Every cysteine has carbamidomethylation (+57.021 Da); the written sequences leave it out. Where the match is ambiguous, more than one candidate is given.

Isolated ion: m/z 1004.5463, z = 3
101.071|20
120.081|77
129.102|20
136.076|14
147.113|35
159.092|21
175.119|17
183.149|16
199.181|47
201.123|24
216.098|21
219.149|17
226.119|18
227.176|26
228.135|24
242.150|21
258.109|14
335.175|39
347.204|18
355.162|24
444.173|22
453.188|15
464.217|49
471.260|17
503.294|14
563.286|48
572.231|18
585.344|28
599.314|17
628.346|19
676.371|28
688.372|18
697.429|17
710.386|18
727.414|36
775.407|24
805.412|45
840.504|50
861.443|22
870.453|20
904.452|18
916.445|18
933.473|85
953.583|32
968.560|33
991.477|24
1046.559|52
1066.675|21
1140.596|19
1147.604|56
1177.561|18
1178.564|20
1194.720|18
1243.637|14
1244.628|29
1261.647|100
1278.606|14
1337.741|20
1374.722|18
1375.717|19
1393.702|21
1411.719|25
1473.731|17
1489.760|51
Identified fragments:
ion	m/z
immonium Q	101.071
y1-H2O	129.102
immonium Y	136.076
y1	147.113
a2	199.181
internal NT	216.098
b2	227.176
internal IN	228.135
internal IQ	242.150
internal QE	258.109
y3	335.175
y4	464.217
internal LPPY	471.260
y5	563.286
internal PPYLR(cit)	628.346
y6	676.371
b6	697.429
internal PPYLR(cit)V	727.414
y7	805.412
y8-NH3	916.445
y8	933.473
b8	953.583
y9	1046.559
b9	1066.675
y10	1147.604
b10	1194.720
y11-H2O	1243.637
y11-NH3	1244.628
y11	1261.647
y12	1374.722
y12 isotope	1375.717
y13	1489.760
Putative peptide: LLPPYLR(cit)VIQGDGVDINTLQEIVEGMK, 90% / LLPPYLRVIQ(deam)GDGVDINTLQEIVEGMK, 5%
The peaks do not settle the modification site.
Modifications: citrullination on R7
Molecular formula: C135H223N33O42S
Intensity explained: 59%
Protein: Nicotinamide phosphoribosyltransferase (NAMPT, P43490)
Location: 343-369
Taxon: Homo sapiens
Precursor neutral mass: 3010.617 Da

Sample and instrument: Sample from Homo sapiens. Recorded for this sample: material: saliva; clinical group: healthy; fraction: 3. Protease used: trypsin. Acquired with HCD fragmentation.